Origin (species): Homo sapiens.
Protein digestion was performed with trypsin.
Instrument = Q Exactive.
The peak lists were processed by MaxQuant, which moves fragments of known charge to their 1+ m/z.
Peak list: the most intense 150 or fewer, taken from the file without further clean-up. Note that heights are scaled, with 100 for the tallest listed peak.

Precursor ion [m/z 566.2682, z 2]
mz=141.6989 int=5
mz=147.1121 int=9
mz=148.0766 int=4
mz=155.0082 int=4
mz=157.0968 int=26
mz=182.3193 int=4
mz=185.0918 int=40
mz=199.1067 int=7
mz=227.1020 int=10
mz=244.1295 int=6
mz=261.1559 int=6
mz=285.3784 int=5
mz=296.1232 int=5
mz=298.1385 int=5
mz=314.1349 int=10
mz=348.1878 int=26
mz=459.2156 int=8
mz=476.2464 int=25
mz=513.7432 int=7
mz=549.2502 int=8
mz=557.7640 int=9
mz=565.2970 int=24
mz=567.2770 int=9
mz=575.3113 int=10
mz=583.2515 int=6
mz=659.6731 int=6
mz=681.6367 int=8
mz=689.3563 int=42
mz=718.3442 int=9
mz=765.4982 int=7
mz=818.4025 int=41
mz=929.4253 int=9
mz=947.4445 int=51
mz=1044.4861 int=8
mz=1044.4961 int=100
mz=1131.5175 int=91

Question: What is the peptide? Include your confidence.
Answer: SPEENVQSNK
Probability: 0.99

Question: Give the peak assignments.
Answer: 1044.4961 -> y(9), 947.4445 -> y(8), 689.3563 -> y(6), 818.4025 -> y(7), 185.0918 -> b(2), 348.1878 -> y(3), 157.0968 -> a(2), 476.2464 -> y(4), 227.1020 -> int(PE), 314.1349 -> b(3), 575.3113 -> y(5), 929.4253 -> y(8)-18, 147.1121 -> y(1), 459.2156 -> y(4)-17, 513.7432 -> y(9)-18(2+), 199.1067 -> int(PE-28), 244.1295 -> y(2)-17, 261.1559 -> y(2), 296.1232 -> b(3)-18

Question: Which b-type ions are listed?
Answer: b2 and b3.

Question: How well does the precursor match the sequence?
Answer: The expected m/z is 566.2675, making the error +1.3 ppm.

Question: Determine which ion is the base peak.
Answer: The m/z 1044.4961 peak is y(9), meaning the last 9 residues (PEENVQSNK), charge 1+.

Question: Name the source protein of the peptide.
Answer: Trinucleotide repeat-containing gene 6A protein (TNRC6A, Q8NDV7), residues 1217 to 1226.